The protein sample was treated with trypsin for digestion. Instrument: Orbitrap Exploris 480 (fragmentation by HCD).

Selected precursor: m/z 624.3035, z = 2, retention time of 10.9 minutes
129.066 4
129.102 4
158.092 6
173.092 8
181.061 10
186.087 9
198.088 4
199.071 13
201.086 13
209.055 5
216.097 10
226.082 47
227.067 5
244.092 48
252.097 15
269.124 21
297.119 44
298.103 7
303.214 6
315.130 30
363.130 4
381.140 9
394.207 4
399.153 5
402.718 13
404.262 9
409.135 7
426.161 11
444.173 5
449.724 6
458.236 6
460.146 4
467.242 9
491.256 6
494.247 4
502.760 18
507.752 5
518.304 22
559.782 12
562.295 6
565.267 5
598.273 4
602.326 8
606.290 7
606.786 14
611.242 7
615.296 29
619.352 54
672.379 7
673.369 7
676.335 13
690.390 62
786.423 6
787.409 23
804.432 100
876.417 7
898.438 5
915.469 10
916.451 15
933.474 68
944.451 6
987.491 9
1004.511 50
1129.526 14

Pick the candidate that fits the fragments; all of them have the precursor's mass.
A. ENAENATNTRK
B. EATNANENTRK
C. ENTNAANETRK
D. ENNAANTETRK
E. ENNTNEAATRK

Answer: A (ENAENATNTRK). Matching b and y ions: 15 for A, 5 for B, 6 for C, 6 for D and 6 for E.

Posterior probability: 99%
Peak assignments: y2 = 303.214 | y3 = 404.262 | y4 = 518.304 | y5 = 619.352 | y6 = 690.390 | y7 = 804.432 | y7^2 = 402.718 | y8 = 933.474 | y8^2 = 467.242 | y9 = 1004.511 | y9^2 = 502.760 | y10^2 = 559.782 | b2 = 244.092 | b3 = 315.130 | b4 = 444.173 | y1-H2O = 129.102 | y5-NH3 = 602.326 | y6-H2O = 672.379 | y6-NH3 = 673.369 | y7-H2O = 786.423 | y7-NH3 = 787.409 | y7-NH3^2 = 394.207 | y8-H2O = 915.469 | y8-NH3 = 916.451 | y8-H2O^2 = 458.236 | y9-NH3 = 987.491 | y9-NH3^2 = 494.247 | b2-H2O = 226.082 | b2-NH3 = 227.067 | b3-H2O = 297.119 | b3-NH3 = 298.103 | b4-H2O = 426.161 | b6-H2O = 611.242 | a2 = 216.097 | p-H2O^2 = 615.296 | int. NA-CO = 158.092 | int. AT = 173.092 | int. NA = 186.087 | int. AE = 201.086